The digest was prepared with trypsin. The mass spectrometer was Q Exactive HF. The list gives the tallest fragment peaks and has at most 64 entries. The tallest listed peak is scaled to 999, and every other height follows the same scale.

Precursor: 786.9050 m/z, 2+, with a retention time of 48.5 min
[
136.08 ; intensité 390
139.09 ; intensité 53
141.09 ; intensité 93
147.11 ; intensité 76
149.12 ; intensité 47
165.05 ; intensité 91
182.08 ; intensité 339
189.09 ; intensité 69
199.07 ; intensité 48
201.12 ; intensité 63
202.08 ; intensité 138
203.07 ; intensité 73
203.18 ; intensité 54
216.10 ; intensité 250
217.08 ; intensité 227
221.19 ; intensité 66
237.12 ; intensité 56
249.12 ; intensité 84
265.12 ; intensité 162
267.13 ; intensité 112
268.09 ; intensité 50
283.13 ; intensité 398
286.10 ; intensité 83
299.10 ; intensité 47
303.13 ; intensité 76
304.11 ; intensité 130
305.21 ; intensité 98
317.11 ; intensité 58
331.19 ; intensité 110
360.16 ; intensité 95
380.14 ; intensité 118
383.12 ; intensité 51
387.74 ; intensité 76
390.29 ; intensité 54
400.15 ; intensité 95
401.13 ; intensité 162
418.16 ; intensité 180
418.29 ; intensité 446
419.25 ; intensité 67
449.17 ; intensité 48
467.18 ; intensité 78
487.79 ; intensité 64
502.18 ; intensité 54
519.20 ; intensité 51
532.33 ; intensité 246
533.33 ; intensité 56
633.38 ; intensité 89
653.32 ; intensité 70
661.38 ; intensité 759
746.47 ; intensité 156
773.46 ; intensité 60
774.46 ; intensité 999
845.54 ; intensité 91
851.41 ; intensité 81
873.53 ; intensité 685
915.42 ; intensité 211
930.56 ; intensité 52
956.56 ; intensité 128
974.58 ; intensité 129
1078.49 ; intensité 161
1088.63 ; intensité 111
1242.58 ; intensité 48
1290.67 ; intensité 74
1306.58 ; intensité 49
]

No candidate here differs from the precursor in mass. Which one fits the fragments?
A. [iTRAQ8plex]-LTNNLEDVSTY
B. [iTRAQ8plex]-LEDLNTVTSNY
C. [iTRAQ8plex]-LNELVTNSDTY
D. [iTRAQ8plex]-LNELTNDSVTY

Option C, [iTRAQ8plex]-LNELVTNSDTY.

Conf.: 99%
Fragment annotation:
182.08 y1 +Y
283.13 y2 +T
418.29 b1 +[iTRAQ8plex]-L
532.33 b2 +N
661.38 b3 +E
774.46 b4 +L
873.53 b5 +V
974.58 b6 +T
1088.63 b7 +N
1290.67 b9 +SD
265.12 y2-H2O
380.14 y3-H2O
467.18 y4-H2O
956.56 b6-H2O
390.29 a1
633.38 a3
746.47 a4
189.09 int. DT-CO
199.07 int. DT-H2O
201.12 int. VT
202.08 int. NS
203.07 int. SD
216.10 int. TN
217.08 int. DT
286.10 int. SDT-H2O
304.11 int. SDT
418.16 int. TNSD
136.08 imm(Y)